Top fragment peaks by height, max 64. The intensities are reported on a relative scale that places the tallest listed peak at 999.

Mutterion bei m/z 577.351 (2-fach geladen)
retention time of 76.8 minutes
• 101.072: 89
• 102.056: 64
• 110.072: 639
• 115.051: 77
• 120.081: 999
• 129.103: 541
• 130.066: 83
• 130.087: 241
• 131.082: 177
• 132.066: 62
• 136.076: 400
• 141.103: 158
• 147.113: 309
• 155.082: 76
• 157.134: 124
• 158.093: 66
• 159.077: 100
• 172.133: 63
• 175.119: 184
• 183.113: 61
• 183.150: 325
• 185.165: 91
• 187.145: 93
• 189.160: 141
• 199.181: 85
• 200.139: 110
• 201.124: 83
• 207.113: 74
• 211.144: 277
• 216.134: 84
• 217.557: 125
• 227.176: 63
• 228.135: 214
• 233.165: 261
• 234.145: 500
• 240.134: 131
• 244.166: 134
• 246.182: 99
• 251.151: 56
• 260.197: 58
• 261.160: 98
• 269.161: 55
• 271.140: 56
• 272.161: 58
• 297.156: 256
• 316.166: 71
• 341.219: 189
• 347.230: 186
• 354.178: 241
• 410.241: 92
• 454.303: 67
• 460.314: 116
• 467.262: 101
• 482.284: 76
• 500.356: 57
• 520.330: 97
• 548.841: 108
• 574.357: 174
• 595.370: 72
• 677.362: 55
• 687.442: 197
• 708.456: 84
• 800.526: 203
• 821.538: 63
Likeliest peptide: [Gln->pyro-Glu]-QK[GG]LLNLISK - 99%
Mods: cyclisation to pyroglutamate on the N-terminus and a diglycine remnant of ubiquitin on K2
Molecular formula: C52H92N14O15
Matched intensity: 32%
Organism: Homo sapiens
Order not fixed by the main ion series: Q1-K2
Fragment ions: 101.072 [immonium Q], 129.103 [y1-H2O], 130.087 [y1-NH3], 147.113 [y1], 216.134 [y2-H2O], 234.145 [y2], 341.219 [int(LLN)], 347.230 [y3], 354.178 [b2], 454.303 [int(LLNL)], 460.314 [y4], 467.262 [b3], 574.357 [y5], 677.362 [b5-NH3], 687.442 [y6], 800.526 [y7]

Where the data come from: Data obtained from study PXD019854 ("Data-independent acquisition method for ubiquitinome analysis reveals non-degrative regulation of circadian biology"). Species: Homo sapiens. Sample conditions: strain: U2OS; material: cells; treatment: MG132 (proteasome inhibitor); dose: 10 µM; time: 4 h; medium: DMEM with 10% fetal bovine serum; extract: diGly (K-ε-GG) antibody enrichment; fraction: pool P1. Protease used: trypsin. Instrument: Q Exactive, HCD.